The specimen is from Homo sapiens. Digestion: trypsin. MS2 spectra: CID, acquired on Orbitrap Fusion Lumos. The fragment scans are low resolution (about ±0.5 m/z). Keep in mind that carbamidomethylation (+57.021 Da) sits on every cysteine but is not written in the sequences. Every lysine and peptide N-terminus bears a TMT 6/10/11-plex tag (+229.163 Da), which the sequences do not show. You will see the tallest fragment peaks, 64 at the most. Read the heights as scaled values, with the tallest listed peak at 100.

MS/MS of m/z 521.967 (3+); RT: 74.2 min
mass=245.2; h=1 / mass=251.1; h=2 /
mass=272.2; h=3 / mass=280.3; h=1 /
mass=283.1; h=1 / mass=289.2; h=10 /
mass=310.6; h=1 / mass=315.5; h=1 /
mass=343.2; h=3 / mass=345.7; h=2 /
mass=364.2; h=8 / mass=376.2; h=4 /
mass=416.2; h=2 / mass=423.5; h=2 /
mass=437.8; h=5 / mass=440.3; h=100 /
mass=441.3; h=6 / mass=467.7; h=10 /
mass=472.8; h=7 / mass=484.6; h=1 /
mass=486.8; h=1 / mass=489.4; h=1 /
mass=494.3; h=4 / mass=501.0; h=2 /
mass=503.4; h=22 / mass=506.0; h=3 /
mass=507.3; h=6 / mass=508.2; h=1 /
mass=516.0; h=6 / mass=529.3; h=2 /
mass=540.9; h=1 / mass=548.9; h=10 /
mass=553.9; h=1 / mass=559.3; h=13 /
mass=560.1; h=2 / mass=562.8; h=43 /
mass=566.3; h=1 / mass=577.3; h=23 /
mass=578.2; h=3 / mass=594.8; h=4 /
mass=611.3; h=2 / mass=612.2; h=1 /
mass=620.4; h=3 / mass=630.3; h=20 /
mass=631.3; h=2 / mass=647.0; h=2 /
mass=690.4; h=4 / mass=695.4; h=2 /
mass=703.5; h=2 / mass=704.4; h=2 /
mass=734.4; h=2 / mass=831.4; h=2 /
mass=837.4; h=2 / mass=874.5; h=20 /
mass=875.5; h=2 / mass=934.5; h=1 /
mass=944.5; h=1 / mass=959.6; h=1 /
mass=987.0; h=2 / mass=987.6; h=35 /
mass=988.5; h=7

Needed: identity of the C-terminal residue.
R, that is, arginine.

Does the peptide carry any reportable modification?
No, there is none to report.

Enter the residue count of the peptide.
12 residues.

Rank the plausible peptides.
ISEAPFLHPAPR [almost certain, 99%]

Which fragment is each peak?
y2 272.2
y5++ 289.2
b6++ 437.8
y4 440.3
y4 M+1 441.3
y8++ 467.7
y9++ 503.4
b3 or y5-H2O 559.3
b8++ 562.8
y5 577.3
y5 M+1 578.2
b4 630.3
b4 M+1 631.3
b10++ 647.0
y6 690.4
b6 874.5
b6 M+1 875.5
y8 934.5
b7 987.6

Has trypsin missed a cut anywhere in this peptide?
None.